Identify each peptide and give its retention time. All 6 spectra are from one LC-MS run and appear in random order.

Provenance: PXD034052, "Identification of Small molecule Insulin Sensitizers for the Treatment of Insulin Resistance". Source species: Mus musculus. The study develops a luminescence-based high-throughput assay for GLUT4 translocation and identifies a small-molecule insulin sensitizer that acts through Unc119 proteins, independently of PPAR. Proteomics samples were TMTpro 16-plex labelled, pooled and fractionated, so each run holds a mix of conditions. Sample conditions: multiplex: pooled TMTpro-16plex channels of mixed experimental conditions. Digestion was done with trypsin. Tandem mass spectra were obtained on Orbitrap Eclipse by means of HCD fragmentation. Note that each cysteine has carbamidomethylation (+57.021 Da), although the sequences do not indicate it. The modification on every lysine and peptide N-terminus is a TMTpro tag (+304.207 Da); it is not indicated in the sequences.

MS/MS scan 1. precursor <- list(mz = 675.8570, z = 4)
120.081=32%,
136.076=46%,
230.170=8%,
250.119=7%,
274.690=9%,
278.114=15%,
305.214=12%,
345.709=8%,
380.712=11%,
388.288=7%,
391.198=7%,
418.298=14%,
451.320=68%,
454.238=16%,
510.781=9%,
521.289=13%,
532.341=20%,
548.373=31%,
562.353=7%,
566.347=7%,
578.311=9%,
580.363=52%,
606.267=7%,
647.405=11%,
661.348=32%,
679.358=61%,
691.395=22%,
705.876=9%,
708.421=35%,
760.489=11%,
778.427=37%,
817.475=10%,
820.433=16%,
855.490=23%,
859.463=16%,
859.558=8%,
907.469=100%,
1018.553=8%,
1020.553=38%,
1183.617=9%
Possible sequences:
1. TDGTVEIYNLSANYFQEK: 0.99
Annotation: 120.081 = imm. F, 136.076 = imm. Y, 250.119 = int. YN-CO, 278.114 = int. YN, 305.214 = tag ion, 345.709 = y3-H2O(2+), 391.198 = int. IYN, 451.320 = y1, 521.289 = b2, 562.353 = y2-H2O, 578.311 = b3, 580.363 = y2, 661.348 = b4-H2O, 679.358 = b4, 691.395 = y3-NH3, 708.421 = y3, 778.427 = b5, 855.490 = y4, 907.469 = b6, 1018.553 = y5, 1020.553 = b7, 1183.617 = b8
RT: 57.7 min

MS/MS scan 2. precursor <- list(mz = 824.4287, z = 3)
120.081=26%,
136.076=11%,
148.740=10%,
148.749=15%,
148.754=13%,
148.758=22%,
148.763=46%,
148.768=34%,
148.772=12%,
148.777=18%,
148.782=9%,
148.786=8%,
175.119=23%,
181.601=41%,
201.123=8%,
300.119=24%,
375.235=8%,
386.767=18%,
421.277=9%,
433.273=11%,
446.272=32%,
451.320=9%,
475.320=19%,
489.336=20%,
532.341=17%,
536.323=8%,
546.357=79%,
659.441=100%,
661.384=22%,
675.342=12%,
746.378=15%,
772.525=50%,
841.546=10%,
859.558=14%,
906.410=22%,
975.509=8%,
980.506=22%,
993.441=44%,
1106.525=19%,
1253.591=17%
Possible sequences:
1. GLAILSETEFLSCANDASIR: 0.99
Annotation: 120.081 = imm. F, 175.119 = y1, 201.123 = int. LS, 375.235 = y3, 446.272 = y4, 475.320 = b2, 546.357 = b3, 659.441 = b4, 675.342 = y6, 746.378 = y7, 772.525 = b5, 841.546 = b6-H2O, 859.558 = b6, 906.410 = y8, 993.441 = y9, 1106.525 = y10, 1253.591 = y11
RT: 76.3 min

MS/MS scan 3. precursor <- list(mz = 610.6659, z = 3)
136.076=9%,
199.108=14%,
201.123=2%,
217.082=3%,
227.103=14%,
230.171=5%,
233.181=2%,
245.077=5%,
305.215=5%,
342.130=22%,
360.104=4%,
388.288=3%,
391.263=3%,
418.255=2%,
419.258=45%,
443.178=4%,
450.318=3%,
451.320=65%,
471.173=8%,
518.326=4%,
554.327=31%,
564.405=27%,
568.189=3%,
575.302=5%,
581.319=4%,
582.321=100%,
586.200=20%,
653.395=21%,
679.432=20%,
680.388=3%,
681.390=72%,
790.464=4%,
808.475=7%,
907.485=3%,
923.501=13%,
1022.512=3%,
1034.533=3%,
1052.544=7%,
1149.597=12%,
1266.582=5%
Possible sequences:
1. NYVPEDEDLK: 0.99
Annotation: 136.076 = imm. Y, 199.108 = int. PE-CO, 217.082 = int. ED-CO, 227.103 = int. PE, 245.077 = int. ED, 305.215 = tag ion, 342.130 = int. PED, 360.104 = int. DED, 391.263 = a1, 419.258 = b1, 451.320 = y1, 471.173 = int. PEDE, 554.327 = a2, 564.405 = y2, 575.302 = y7(2+), 582.321 = b2, 586.200 = int. PEDED, 653.395 = a3, 679.432 = y3, 681.390 = b3, 790.464 = y4-H2O, 808.475 = y4, 907.485 = b5, 923.501 = y5, 1022.512 = b6, 1034.533 = y6-H2O, 1052.544 = y6, 1149.597 = y7, 1266.582 = b8
RT: 19.0 min

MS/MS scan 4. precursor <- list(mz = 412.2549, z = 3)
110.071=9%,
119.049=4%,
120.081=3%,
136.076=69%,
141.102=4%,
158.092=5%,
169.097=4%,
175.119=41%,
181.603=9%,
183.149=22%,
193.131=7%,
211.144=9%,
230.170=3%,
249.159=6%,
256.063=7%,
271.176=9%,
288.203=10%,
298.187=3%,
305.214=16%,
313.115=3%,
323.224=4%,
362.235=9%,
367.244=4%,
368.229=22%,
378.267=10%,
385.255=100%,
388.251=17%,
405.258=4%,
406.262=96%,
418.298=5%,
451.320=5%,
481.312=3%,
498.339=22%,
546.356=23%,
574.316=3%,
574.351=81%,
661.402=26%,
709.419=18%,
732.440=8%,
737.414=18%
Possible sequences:
1. TPAYIPIR: 0.99
Annotation: 136.076 = imm. Y, 141.102 = int. PA-CO, 158.092 = y1-NH3, 169.097 = int. PA, 175.119 = y1, 183.149 = int. IP-CO, 193.131 = y3(2+), 211.144 = int. IP, 271.176 = y2-NH3, 288.203 = y2, 305.214 = tag ion, 367.244 = y3-H2O, 368.229 = y3-NH3, 378.267 = a1, 385.255 = y3, 406.262 = b1, 481.312 = y4-NH3, 498.339 = y4, 546.356 = a3, 574.351 = b3, 661.402 = y5, 709.419 = a4, 732.440 = y6, 737.414 = b4
RT: 22.0 min

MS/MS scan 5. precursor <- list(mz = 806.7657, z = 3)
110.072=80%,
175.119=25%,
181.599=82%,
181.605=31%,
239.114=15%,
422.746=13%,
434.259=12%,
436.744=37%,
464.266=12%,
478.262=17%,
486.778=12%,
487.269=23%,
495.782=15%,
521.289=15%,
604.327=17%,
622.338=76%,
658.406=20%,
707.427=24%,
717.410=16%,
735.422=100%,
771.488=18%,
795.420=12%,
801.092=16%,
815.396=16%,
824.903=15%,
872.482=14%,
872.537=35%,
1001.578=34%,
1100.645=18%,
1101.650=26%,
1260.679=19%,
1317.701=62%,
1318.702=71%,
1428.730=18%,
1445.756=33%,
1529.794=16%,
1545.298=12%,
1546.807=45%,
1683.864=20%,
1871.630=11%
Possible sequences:
1. ESTIHTQGCVETIAIWLR: 0.99
Annotation: 110.072 = imm. H, 175.119 = y1, 239.114 = int. HT, 434.259 = b1, 436.744 = b5(2+), 478.262 = b6-H2O(2+), 487.269 = b6(2+), 521.289 = b2, 604.327 = b3-H2O, 622.338 = b3, 658.406 = y5, 707.427 = a4, 717.410 = b4-H2O, 735.422 = b4, 771.488 = y6, 801.092 = precursor-NH3(3+), 815.396 = b12-H2O(2+), 872.482 = b5, 872.537 = y7, 1001.578 = y8, 1100.645 = y9, 1260.679 = y10, 1317.701 = y11, 1318.702 = y11+i, 1428.730 = y12-NH3, 1445.756 = y12, 1529.794 = y13-NH3, 1546.807 = y13, 1683.864 = y14
RT: 50.4 min

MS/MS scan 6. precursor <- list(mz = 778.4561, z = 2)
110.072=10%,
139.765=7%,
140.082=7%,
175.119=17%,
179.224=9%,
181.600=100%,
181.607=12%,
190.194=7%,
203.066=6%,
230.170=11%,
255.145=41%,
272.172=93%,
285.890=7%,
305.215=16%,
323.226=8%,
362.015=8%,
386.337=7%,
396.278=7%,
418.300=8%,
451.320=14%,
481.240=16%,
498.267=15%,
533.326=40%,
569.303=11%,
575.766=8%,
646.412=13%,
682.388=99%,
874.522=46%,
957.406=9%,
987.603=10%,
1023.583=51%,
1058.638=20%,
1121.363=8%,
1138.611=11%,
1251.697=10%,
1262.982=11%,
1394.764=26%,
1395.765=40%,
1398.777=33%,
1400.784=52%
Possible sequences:
1. LDLLDLAPEPR: 0.99
Annotation: 175.119 = y1, 255.145 = y2-NH3, 272.172 = y2, 305.215 = tag ion, 418.300 = b1, 481.240 = y4-NH3, 498.267 = y4, 533.326 = b2, 569.303 = y5, 646.412 = b3, 682.388 = y6, 874.522 = b5, 987.603 = b6, 1023.583 = y9, 1058.638 = b7, 1138.611 = y10
RT: 64.3 min